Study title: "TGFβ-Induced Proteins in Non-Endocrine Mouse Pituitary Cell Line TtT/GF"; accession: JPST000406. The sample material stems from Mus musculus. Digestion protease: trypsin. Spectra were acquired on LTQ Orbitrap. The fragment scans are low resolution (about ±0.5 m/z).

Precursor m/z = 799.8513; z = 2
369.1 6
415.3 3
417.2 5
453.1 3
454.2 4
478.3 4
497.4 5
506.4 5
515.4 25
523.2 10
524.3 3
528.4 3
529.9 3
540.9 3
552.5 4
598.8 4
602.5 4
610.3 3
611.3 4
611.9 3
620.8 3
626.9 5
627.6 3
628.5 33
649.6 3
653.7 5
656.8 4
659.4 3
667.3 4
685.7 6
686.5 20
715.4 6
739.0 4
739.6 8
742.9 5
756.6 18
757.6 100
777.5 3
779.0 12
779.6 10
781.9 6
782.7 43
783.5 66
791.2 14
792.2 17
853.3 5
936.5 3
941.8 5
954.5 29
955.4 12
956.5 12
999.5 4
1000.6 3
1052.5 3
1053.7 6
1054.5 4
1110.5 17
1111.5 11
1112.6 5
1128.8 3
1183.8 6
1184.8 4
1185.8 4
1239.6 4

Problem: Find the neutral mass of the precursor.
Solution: 1597.688 Da, i.e. (m/z − 1.00728) × 2.

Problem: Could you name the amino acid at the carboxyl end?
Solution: K = lysine.

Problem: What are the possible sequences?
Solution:
* DIMEGVTADDHMMK[Label:13C(6)] - 99%

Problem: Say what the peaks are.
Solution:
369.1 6 ?
415.3 3 y(3)
417.2 5 ?
453.1 3 ?
454.2 4 ?
478.3 4 ?
497.4 5 ?
506.4 5 ?
515.4 25 ?
523.2 10 ?
524.3 3 ?
528.4 3 b(5)-H2O
529.9 3 ?
540.9 3 ?
552.5 4 y(4)
598.8 4 ?
602.5 4 ?
610.3 3 ?
611.3 4 ?
611.9 3 ?
620.8 3 ?
626.9 5 ?
627.6 3 ?
628.5 33 ?
649.6 3 ?
653.7 5 ?
656.8 4 ?
659.4 3 ?
667.3 4 y(5)
685.7 6 ?
686.5 20 ?
715.4 6 ?
739.0 4 ?
739.6 8 ?
742.9 5 ?
756.6 18 ?
757.6 100 ?
777.5 3 ?
779.0 12 ?
779.6 10 ?
781.9 6 ?
782.7 43 y(6)
783.5 66 ?
791.2 14 parent-H2O++
792.2 17 ?
853.3 5 ?
936.5 3 y(8)-H2O
941.8 5 ?
954.5 29 y(8)
955.4 12 y(8) M+1
956.5 12 ?
999.5 4 ?
1000.6 3 ?
1052.5 3 ?
1053.7 6 y(9)
1054.5 4 y(9) M+1
1110.5 17 y(10)
1111.5 11 y(10) M+1
1112.6 5 ?
1128.8 3 ?
1183.8 6 ?
1184.8 4 ?
1185.8 4 ?
1239.6 4 y(11)

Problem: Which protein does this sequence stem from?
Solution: DBIRD complex subunit ZNF326 (Znf326, O88291), residues 388 to 401; number of other genes with the same peptide: 1.